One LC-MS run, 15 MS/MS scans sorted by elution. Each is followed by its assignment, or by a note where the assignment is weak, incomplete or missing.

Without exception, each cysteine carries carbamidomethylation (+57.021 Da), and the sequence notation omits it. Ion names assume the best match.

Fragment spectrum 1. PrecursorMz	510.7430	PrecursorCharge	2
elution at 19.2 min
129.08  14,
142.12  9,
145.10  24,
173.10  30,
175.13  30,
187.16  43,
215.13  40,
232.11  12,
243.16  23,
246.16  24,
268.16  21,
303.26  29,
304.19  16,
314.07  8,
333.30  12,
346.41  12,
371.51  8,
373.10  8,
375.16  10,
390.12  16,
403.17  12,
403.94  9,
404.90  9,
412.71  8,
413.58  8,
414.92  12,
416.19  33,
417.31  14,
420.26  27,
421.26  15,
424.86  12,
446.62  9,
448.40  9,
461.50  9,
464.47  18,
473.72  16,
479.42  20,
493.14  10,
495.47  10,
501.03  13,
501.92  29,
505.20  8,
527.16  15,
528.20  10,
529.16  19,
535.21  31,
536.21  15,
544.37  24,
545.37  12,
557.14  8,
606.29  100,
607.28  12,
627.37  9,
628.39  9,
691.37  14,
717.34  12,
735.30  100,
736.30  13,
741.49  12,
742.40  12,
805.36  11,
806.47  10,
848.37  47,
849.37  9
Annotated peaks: y(1) at 175.13 | y(2) at 246.16 | y(3) at 375.16 | y(4) at 535.21 | y(5) at 606.29 | y(6) at 735.30 | y(7) at 848.37 | y(7)++ at 424.86 | b(2) at 173.10 | y(6)-H2O at 717.34 | a(2) at 145.10 | b(3)-H2O or y(4)++ at 268.16 | parent-H2O++ at 501.92 | y(4) M+1 at 536.21 | y(5) M+1 at 607.28 | y(6) M+1 at 736.30 | y(7) M+1 at 849.37
Rank 1: ATLEACEAR - 0.95
PTMs: only the fixed ones
Monoisotopic mass: 1019.4706 Da
Intensity explained: 43%
Precursor neutral mass: 1019.471 Da

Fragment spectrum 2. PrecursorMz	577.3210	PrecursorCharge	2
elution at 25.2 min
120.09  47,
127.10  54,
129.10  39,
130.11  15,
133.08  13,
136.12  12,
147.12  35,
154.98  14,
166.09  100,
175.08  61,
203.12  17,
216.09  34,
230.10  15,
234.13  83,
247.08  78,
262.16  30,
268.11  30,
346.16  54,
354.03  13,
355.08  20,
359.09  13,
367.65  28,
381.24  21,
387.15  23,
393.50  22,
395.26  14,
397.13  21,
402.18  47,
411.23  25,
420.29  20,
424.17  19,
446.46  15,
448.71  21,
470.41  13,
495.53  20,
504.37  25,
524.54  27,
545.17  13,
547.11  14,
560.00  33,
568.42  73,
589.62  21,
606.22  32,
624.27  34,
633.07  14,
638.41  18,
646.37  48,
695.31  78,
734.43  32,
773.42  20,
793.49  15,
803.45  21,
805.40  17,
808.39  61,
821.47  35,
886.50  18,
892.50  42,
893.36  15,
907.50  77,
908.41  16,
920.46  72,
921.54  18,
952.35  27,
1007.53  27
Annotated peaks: y(1) at 147.12 | y(2) at 234.13 | y(4) at 420.29 | y(7) at 773.42 | y(8) at 886.50 | b(2) at 268.11 | b(3) at 381.24 | b(5) at 606.22 | b(6) at 734.43 | b(7) at 821.47 | b(7)++ at 411.23 | b(8) at 920.46 | b(9) at 1007.53 | b(9)++ at 504.37 | y(1)-H2O at 129.10 | b(7)-H2O at 803.45 | parent-H2O++ at 568.42 | b(8) M+1 at 921.54
Rank 1: (-17.03)-QRLPQQSVSK - 0.90
PTMs: cyclisation to pyroglutamate on the N-terminus
Monoisotopic mass: 1152.6251 Da
Intensity explained: 31%
Precursor neutral mass: 1152.627 Da

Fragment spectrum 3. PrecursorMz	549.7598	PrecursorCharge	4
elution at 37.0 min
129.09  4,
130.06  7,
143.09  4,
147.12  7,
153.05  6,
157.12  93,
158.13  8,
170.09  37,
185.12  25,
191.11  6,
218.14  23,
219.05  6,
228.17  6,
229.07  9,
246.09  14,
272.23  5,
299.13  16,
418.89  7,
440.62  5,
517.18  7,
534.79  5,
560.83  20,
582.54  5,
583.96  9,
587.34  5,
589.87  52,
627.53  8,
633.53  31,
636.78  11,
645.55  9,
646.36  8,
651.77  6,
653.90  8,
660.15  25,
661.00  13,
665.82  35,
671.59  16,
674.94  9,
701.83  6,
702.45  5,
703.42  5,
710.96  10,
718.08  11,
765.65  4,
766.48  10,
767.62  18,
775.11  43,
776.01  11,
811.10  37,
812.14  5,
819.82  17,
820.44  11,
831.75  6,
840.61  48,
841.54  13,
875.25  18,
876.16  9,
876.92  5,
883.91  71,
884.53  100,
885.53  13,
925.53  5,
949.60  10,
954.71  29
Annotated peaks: y(1) at 147.12 | y(7)++ at 418.89 | y(10)++ at 582.54 | y(12)++ at 718.08 | y(13)++ at 775.11 | y(14)++ at 840.61 | y(14)+++ at 560.83 | y(15)++ at 883.91 | y(15)+++ at 589.87 | y(16)++ at 949.60 | y(16)+++ at 633.53 | b(2) at 185.12 | b(3) at 299.13 | y(1)-H2O at 129.09 | y(1)-NH3 at 130.06 | a(2) at 157.12 | y(11)++ or y(5)-H2O at 660.15
Rank 1: ALNMSMNDRPTEASRPYDK - 0.98
PTMs: none
Monoisotopic mass: 2195.0099 Da
Intensity explained: 44%
Precursor neutral mass: 2195.010 Da

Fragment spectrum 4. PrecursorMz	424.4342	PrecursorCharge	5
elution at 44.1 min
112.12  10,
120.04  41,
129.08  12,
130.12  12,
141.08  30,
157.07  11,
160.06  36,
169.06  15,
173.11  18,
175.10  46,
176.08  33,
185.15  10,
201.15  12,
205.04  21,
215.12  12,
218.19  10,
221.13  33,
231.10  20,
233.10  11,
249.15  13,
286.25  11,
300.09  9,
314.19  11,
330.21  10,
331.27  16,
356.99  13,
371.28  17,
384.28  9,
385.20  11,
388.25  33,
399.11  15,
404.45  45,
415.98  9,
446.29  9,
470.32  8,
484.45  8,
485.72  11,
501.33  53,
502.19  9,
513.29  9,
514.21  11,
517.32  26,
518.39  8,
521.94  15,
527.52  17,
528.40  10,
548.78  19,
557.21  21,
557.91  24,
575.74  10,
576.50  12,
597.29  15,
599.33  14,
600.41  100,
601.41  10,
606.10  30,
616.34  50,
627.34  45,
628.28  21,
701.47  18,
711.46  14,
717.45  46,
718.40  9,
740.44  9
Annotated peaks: none
Rank 1: unknown
Precursor neutral mass: 2117.135 Da

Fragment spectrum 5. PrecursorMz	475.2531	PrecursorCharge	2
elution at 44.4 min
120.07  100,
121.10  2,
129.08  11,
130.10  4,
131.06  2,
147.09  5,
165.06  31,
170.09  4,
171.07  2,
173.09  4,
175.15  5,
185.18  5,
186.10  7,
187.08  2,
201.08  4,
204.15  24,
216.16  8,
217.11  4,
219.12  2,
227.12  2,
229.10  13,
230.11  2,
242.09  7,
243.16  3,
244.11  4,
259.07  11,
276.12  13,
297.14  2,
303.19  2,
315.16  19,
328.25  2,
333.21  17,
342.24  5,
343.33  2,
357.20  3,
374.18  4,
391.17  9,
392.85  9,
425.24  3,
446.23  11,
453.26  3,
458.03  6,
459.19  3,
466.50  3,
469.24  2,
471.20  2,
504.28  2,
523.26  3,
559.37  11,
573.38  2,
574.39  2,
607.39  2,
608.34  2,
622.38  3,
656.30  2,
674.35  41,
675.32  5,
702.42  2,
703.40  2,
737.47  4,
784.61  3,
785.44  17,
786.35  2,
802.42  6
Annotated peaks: y(1) at 147.09 | y(2) at 204.15 | y(3) at 333.21 | y(4) at 446.23 | y(5) at 559.37 | y(6) at 674.35 | y(7) at 802.42 | b(2) at 276.12 | b(3) at 391.17 | b(4) at 504.28 | y(1)-H2O at 129.08 | y(2)-H2O at 186.10 | y(3)-H2O at 315.16 | y(6)-H2O at 656.30 | y(7)-H2O++ at 392.85 | b(2)-NH3 at 259.07 | b(3)-NH3 at 374.18 | y(7)-NH3 or b(7)-H2O at 785.44 | y(6) M+1 at 675.32
Rank 1: FQDLIEGK - 0.99
PTMs: none
Monoisotopic mass: 948.4916 Da
Intensity explained: 45%
Precursor neutral mass: 948.492 Da

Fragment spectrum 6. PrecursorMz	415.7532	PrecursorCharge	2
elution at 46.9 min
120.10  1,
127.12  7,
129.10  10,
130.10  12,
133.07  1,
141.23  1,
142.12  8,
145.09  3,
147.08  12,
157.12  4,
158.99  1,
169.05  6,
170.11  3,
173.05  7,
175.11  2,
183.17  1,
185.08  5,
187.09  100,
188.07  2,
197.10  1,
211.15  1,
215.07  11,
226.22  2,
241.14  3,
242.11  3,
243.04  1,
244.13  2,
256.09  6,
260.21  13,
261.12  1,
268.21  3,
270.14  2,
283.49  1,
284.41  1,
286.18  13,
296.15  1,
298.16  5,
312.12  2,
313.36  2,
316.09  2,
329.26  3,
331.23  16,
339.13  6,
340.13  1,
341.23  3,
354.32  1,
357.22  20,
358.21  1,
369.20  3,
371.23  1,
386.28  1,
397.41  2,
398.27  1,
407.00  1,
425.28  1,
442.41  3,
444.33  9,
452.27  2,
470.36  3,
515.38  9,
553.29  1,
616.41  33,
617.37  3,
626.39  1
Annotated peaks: y(1) at 147.08 | y(2) at 260.21 | y(3) at 331.23 | y(4) at 444.33 | y(5) at 515.38 | y(6) at 616.41 | b(2) at 215.07 | y(1)-H2O at 129.10 | y(1)-NH3 at 130.10 | b(3)-H2O at 298.16 | b(4)-H2O at 369.20 | a(2) at 187.09 | y(6) M+1 at 617.37
Rank 1: DVTAIALK - 0.99
PTMs: none
Monoisotopic mass: 829.4909 Da
Intensity explained: 60%
Precursor neutral mass: 829.492 Da

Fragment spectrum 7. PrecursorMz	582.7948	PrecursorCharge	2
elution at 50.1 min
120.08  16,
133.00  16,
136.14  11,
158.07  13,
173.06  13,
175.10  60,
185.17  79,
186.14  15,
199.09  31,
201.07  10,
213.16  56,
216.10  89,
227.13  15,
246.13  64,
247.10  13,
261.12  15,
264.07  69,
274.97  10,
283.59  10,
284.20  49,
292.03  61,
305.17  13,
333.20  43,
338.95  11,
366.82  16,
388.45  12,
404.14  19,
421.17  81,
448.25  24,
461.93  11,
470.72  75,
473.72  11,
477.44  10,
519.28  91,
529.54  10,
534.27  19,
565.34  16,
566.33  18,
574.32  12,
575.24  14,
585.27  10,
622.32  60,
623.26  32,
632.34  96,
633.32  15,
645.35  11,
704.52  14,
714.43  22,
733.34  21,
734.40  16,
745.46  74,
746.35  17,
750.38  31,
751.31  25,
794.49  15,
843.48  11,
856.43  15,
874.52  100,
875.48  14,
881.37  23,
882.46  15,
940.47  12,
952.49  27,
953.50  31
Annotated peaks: y(1) at 175.10 | y(2) at 246.13 | y(5) at 565.34 | y(6) at 622.32 | y(7) at 750.38 | y(8) at 881.37 | y(9) at 952.49 | b(2) at 213.16 | b(3) at 284.20 | y(1)-NH3 at 158.07 | y(7)-NH3 at 733.34 | a(2) at 185.17 | imm F at 120.08 | y(6) M+1 at 623.26 | y(8) M+1 at 882.46
Rank 1: VLAMQGGFDAR - 0.95
PTMs: none
Monoisotopic mass: 1163.5757 Da
Intensity explained: 29%
Precursor neutral mass: 1163.575 Da

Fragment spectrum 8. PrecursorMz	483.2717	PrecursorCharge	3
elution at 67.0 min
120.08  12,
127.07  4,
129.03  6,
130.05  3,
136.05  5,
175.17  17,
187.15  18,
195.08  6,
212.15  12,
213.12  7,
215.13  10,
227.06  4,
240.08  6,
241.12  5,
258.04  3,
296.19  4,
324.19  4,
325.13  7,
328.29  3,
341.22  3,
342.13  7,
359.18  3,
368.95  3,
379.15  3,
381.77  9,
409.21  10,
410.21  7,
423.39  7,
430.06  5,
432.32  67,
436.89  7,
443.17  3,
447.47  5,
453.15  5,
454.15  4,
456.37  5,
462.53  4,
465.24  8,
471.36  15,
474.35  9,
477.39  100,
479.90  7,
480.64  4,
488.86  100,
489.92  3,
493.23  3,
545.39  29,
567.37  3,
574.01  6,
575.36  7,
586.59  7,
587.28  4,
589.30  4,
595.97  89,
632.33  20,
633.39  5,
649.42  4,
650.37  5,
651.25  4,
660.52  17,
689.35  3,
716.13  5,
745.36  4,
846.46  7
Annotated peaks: none
Rank 1: unknown
Precursor neutral mass: 1446.793 Da

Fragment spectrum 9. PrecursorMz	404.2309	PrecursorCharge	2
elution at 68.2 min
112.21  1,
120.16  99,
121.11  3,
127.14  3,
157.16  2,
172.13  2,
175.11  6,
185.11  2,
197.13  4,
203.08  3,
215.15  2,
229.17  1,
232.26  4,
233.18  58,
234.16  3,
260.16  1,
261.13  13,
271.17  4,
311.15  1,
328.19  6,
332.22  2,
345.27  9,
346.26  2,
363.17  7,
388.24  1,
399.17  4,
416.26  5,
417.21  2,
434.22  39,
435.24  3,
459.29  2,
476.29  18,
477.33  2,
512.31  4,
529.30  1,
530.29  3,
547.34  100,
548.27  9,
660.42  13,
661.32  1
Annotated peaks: y(3) at 345.27 | y(4) at 476.29 | y(5) at 547.34 | y(6) at 660.42 | b(2) at 261.13 | b(3) at 332.22 | y(2)-NH3 at 271.17 | y(3)-NH3 at 328.19 | y(4)-NH3 at 459.29 | y(5)-NH3 at 530.29 | a(2) at 233.18 | y(4) M+1 at 477.33 | y(5) M+1 at 548.27 | y(6) M+1 at 661.32
Rank 1: FLAMGRL - 0.75
Precursor neutral mass: 806.447 Da

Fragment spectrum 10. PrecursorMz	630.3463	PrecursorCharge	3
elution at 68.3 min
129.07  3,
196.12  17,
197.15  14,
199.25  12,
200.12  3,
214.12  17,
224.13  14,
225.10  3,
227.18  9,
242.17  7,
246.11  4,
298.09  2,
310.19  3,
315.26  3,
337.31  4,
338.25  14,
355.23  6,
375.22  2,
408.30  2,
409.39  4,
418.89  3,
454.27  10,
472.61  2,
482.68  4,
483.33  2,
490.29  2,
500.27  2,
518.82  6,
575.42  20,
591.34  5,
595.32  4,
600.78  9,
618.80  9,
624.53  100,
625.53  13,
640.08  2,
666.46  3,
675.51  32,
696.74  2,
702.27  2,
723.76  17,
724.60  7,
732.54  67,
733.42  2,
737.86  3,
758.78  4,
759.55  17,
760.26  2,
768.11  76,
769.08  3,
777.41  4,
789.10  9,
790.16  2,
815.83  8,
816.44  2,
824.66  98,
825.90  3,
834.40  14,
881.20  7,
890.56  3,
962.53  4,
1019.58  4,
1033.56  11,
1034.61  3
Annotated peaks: y(2) at 246.11 | y(3) at 375.22 | y(7)++ at 454.27 | y(8)++ at 518.82 | y(9)++ at 575.42 | y(11)++ at 675.51 | y(12)++ at 732.54 | y(13)++ at 768.11 | y(14)++ at 824.66 | y(15)++ at 881.20 | b(2) at 242.17 | b(3) at 355.23 | b(15)+++ at 600.78 | b(2)-H2O at 224.13 | b(3)-H2O at 337.31 | b(3)-NH3 at 338.25 | b(4)-H2O at 408.30 | a(2) at 214.12 | parent-H2O+++ at 624.53
Rank 1: QLLANTVIENYRVERA - 0.99
PTMs: none
Monoisotopic mass: 1888.0167 Da
Intensity explained: 66%
Precursor neutral mass: 1888.017 Da

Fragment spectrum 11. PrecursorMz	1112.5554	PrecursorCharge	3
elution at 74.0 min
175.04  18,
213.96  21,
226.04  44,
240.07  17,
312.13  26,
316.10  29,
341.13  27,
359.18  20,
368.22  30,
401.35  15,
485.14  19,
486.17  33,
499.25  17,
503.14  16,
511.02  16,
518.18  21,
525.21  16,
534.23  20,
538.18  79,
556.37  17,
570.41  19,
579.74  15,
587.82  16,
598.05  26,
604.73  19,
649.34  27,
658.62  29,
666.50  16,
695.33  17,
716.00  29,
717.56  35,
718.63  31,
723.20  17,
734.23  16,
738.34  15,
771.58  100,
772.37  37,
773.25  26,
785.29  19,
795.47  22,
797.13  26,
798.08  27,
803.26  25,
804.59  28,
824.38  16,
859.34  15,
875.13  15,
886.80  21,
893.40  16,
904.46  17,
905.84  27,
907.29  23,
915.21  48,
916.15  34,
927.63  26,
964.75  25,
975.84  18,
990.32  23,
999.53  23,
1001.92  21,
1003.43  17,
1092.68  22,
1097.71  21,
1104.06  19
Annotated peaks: none
Rank 1: unknown
Precursor neutral mass: 3334.644 Da

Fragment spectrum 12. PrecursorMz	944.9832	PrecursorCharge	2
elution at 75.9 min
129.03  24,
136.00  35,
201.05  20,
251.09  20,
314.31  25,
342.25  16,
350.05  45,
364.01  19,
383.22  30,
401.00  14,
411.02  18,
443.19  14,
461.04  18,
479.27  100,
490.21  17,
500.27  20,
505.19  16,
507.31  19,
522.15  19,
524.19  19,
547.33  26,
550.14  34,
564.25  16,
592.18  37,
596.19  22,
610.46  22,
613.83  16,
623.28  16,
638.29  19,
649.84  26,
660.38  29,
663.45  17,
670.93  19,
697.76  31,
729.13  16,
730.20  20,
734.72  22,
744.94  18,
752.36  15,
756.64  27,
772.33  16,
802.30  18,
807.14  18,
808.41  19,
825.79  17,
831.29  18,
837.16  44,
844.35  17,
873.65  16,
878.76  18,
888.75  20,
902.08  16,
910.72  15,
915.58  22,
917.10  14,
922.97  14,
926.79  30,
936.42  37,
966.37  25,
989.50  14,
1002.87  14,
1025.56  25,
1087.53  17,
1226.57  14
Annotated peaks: y(5) at 490.21 | y(6) at 547.33 | y(7) at 660.38 | y(10) at 915.58 | y(13) at 1226.57 | y(13)++ at 613.83 | b(3) at 350.05 | b(4) at 479.27 | b(5) at 592.18 | b(6) at 663.45 | a(2) at 251.09 | a(5) at 564.25 | parent-H2O++ at 936.42 | imm Y at 136.00
Rank 1: DYAEIAPVDGVVLGSGAQK - 0.80
Precursor neutral mass: 1887.952 Da

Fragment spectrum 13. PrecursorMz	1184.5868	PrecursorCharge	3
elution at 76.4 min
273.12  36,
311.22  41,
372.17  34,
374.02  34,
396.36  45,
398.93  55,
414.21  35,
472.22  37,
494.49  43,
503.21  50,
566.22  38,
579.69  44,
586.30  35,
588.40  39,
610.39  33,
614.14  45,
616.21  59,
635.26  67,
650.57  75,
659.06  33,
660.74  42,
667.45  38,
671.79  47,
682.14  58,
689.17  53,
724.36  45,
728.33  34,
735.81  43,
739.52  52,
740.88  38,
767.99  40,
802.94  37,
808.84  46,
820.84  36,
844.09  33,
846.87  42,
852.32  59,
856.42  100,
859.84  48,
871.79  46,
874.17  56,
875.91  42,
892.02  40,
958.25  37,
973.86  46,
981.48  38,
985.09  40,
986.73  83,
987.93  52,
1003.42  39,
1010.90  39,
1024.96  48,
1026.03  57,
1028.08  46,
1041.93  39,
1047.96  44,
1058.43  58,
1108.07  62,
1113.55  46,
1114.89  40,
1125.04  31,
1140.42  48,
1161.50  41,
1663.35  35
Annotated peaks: none
Rank 1: none found
Precursor neutral mass: 3550.739 Da

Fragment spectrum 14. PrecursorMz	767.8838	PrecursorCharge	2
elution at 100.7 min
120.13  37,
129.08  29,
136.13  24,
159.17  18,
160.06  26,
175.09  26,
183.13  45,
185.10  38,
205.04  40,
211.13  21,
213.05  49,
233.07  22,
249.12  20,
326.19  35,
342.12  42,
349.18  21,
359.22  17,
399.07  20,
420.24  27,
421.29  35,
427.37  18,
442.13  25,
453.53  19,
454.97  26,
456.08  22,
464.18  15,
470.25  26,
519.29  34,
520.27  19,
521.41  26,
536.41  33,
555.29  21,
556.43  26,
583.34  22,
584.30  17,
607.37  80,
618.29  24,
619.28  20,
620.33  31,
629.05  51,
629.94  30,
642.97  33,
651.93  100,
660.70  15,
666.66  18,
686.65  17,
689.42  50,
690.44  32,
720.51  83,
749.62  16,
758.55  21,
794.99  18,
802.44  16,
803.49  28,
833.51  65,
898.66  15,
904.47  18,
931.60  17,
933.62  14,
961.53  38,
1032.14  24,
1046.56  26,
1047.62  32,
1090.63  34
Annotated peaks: y(1) at 175.09 | y(3) at 421.29 | y(4) at 536.41 | y(5) at 607.37 | y(6) at 720.51 | y(7) at 833.51 | y(8) at 904.47 | y(9) at 961.53 | y(10) at 1090.63 | y(12)++ at 651.93 | b(2) at 233.07 | a(2) at 205.04 | imm F at 120.13
Rank 1: MTPDEGALLADVFR - 0.99
PTMs: none
Monoisotopic mass: 1533.7497 Da
Intensity explained: 32%
Precursor neutral mass: 1533.753 Da

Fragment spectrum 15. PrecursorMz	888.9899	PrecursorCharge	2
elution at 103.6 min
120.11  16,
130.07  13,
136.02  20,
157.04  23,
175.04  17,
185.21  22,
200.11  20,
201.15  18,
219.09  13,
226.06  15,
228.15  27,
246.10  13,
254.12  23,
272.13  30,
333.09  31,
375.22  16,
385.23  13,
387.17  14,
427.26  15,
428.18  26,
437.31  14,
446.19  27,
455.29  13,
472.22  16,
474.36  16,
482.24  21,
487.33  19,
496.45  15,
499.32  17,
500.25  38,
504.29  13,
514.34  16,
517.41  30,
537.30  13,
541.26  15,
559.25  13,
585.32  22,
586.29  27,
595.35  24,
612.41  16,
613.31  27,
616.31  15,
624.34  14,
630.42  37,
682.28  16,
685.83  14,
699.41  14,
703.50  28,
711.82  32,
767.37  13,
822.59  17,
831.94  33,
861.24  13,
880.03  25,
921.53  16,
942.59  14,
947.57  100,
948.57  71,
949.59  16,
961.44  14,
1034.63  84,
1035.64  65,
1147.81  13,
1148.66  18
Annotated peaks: y(3) at 375.22 | y(5) at 616.31 | y(6) at 703.50 | y(8) at 947.57 | y(8)++ at 474.36 | y(9) at 1034.63 | y(10) at 1147.81 | b(2) at 185.21 | b(3) at 272.13 | b(5) at 517.41 | b(6) at 630.42 | b(4)-H2O at 385.23 | b(5)-H2O at 499.32 | b(5)-NH3 at 500.25 | b(6)-H2O at 612.41 | b(6)-NH3 at 613.31 | parent-H2O++ at 880.03 | imm F at 120.11 | y(8) M+1 at 948.57 | y(9) M+1 at 1035.64
Rank 1: AISMNLLSPFSLQTVR - 0.99
PTMs: none
Monoisotopic mass: 1775.9604 Da
Intensity explained: 46%
Precursor neutral mass: 1775.965 Da

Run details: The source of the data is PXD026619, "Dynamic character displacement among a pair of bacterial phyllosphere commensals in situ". Organisms in this study: Rhizobium sp. Leaf68 and Sphingomonas sp. Leaf257. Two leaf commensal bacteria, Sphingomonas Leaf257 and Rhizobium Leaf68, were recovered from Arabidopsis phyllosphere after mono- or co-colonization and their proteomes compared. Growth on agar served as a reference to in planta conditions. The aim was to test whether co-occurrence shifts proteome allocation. Cell pellets lysed in urea with sonication, reduced, alkylated, trypsin digested, C18 desalted; analysed by nanoUPLC on Orbitrap Fusion Tribrid, 3% ACN/0.1% FA resolubilization. Enzymatic digestion was performed using trypsin. Fragment spectra were generated by HCD and measured on Orbitrap Fusion. Fragment m/z values are accurate only to about 0.5.